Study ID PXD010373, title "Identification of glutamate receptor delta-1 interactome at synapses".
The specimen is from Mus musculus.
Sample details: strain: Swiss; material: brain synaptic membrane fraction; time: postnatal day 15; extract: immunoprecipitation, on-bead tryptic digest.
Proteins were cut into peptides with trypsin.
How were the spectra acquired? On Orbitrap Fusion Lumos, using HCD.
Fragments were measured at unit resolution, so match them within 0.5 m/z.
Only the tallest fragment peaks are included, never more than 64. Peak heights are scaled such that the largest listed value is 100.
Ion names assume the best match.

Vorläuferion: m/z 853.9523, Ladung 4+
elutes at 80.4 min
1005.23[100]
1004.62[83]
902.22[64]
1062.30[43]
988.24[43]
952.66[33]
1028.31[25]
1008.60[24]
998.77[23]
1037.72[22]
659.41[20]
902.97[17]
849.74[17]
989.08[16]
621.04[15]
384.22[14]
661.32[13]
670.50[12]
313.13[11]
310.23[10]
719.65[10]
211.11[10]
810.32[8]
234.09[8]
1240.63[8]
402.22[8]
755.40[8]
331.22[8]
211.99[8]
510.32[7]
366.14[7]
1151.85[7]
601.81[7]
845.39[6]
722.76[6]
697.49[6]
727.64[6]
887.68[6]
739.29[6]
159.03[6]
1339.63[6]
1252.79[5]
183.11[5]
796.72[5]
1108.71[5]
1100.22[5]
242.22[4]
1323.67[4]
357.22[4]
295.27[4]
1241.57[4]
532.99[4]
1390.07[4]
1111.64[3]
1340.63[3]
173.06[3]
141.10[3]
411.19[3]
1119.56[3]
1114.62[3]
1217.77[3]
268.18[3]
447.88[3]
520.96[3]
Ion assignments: 141.10 -> b2-H2O; 159.03 -> b2; 211.11 -> y4++; 234.09 -> y2; 313.13 -> b4-H2O; 384.22 -> b5-H2O; 601.81 -> y17+++; 621.04 -> b12++; 659.41 -> y19+++; 661.32 -> b13-H2O++; 670.50 -> b13++; 739.29 -> y7; 755.40 -> b15++; 810.32 -> y8; 849.74 -> precursor-H2O++++; 902.22 -> y17++; 952.66 -> y18++; 988.24 -> y19++; 1004.62 -> y28+++; 1008.60 -> b20-H2O++; 1028.31 -> y29+++; 1037.72 -> y20++; 1062.30 -> y30+++; 1111.64 -> b11; 1119.56 -> y11; 1151.85 -> y22++; 1240.63 -> b12; 1241.57 -> b12 M+1; 1252.79 -> b24++; 1339.63 -> b13; 1340.63 -> b13 M+1
Proposed peptides:
1) ASATAPEVRDLEVVATPVARYPPIVASMTADSK	99%
Modifications: none; Monoisotopic mass: 3411.7708 Da; Mass error: +2.7 ppm; Share of listed intensity explained: 63%; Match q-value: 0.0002; Organism: Mus musculus; Residues the ladder does not order: A1-S2, P6-L11, P17-P22, P23-I24, S27-T29, A30-D31, S32-K33